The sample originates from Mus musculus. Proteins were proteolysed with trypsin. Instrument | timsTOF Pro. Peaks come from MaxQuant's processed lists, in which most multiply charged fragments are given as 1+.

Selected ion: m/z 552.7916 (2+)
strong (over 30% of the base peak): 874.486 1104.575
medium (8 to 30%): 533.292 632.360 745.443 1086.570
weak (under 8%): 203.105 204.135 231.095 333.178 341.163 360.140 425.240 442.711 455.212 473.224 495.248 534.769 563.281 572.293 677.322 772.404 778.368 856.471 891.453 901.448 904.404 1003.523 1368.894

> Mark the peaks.
204.14: y2 +GK
333.18: y3 +E
533.29: y4 +K[Lactyl]
632.36: y5 +V
745.44: y6 +I
874.49: y7 +E
1003.52: y8 +E
231.10: b2 +TE
360.14: b3 +E
473.22: b4 +I
572.29: b5 +V
772.40: b6 +K[Lactyl]
901.45: b7 +E
856.47: y7-H2O
455.21: b4-H2O
442.71: b7-NH3²⁺
203.11: a2
1104.58: parent

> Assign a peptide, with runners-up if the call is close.
1) TEEIVK[Lactyl]EGK [0.90]